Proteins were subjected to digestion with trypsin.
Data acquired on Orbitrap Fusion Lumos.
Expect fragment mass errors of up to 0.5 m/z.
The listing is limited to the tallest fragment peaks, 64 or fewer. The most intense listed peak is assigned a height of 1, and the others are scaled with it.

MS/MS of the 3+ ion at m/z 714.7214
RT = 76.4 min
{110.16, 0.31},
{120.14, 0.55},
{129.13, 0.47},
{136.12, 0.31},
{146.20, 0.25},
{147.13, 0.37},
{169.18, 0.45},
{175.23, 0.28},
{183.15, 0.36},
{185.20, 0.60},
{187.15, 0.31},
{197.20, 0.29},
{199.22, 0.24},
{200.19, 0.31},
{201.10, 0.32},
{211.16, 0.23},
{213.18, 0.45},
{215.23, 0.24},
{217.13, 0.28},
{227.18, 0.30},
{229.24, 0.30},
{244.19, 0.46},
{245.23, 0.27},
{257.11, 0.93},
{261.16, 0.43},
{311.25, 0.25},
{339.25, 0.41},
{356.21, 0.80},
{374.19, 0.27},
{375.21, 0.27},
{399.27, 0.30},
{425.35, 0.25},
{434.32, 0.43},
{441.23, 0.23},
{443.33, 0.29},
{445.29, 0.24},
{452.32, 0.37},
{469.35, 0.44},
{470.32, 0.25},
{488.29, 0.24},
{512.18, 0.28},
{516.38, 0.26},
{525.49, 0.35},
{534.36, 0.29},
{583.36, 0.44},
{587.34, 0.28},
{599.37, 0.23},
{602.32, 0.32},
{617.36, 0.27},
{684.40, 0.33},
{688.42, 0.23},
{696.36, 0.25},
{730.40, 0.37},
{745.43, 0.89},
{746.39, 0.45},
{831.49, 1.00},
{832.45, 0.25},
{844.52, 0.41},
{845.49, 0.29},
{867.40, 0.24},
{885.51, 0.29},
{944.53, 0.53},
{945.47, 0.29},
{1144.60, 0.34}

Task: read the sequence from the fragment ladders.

Precursor m/z = 714.7214, charge = 3+, neutral mass = 2141.142 Da.

Take water plus a proton (19.018) as the start and read the y series from the C-terminus:
y1 147.13: +128.11 = K/Q
y2 261.16: +114.03 = N
y3 374.19: +113.03 = L/I
y4 488.29: +114.10 = N
y5 602.32: +114.03 = N
y6 730.40: +128.08 = K/Q
y7 831.49: +101.09 = T
y8 944.53: +113.04 = L/I
y10 1144.60: +200.07 = a gap that fits A + E, or L/I + S, or T + V (order open)
Beyond the last y ion, up to the whole peptide (MH+): 997.55 = an unread stretch

b series read N-terminus first; origin at a proton (1.007):
b2 257.11: +256.10 = tentatively K/Q + K/Q
b3 356.21: +99.10 = V
b4 469.35: +113.14 = L/I
b5 583.36: +114.01 = N
b6 684.40: +101.04 = T

Between the cleavages of b 684.40 and y 1144.60, by the precursor mass: 314.16 = a gap that fits K/Q + W (order open)

These singly charged ions give only part of the sequence: [gap 256.10]VLNT[gap 314.16][gap 200.07]LT(K/Q)NNLN(K/Q). L is written for L/I.

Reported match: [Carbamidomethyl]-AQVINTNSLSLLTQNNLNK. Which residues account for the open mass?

Gap 256.10 -> [Carbamidomethyl]-AQ (256.117)
Gap 314.16 -> NSL (314.159)
Gap 200.07 -> SL (200.116)
The peptide's calculated mass is 2141.144 Da.

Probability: 85%
Labelled peaks: 831.49 y7, 257.11 b2, 356.21 b3, 944.53 y8, 129.13 b1 or y1-H2O, 469.35 b4, 583.36 b5, 261.16 y2, 147.13 y1, 730.40 y6, 1144.60 y10, 684.40 b6, 602.32 y5, 229.24 a2, 945.47 y8 M+1, 534.36 b10-H2O(2+), 443.33 b8(2+), 374.19 y3, 832.45 y7 M+1, 488.29 y4, 867.40 b8-H2O